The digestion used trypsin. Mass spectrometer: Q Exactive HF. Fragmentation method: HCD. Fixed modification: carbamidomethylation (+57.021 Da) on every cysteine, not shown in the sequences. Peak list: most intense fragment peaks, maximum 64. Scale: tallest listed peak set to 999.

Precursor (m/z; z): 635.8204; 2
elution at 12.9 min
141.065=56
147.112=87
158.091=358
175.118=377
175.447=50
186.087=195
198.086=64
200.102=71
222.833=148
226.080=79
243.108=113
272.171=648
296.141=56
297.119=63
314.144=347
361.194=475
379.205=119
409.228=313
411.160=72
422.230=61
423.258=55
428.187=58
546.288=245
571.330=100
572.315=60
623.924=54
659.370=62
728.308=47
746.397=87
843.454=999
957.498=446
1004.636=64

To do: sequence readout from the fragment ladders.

With m/z 635.8204 and charge 2+, the precursor has a neutral mass of 1269.626 Da.

The y series goes from the C-terminus, and its starting value is water plus a proton (19.018):
y1 175.118: +156.100 = R
y2 272.171: +97.053 = P
y3 409.228: +137.057 = H
y4 546.288: +137.060 = H
y5 659.370: +113.082 = L/I
y6 746.397: +87.027 = S
y7 843.454: +97.057 = P
y8 957.498: +114.044 = N
Mass difference, last y ion to MH+: 313.14 = a stretch of undetermined residues

The b ladder begins at 1.007 (a proton) and is read from the N-terminus:
b2 186.087: +185.080 = a gap (could be A + N, or G + Q, in either order)
b3 314.144: +128.057 = Q
b4 428.187: +114.043 = N

Partial sequence: <gap 185.080>QNPSLHHPR. Mass does not tell L from I, so L stands for either.

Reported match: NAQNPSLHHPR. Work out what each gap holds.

185.080 Da is NA, whose residues add up to 185.080.
Whole peptide: calculated 1269.633 Da, measured 1269.626.

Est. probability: 99%
Matched peaks: {"a2": 158.091, "y1": 175.118, "b2": 186.087, "internal-AQ": 200.102, "internal-QN": 243.108, "y2": 272.171, "b3-NH3": 297.119, "b3": 314.144, "y3": 409.228, "b4-NH3": 411.160, "y7^2+": 422.230, "b4": 428.187, "y4": 546.288, "y5": 659.370, "y6": 746.397, "y7": 843.454, "y8": 957.498}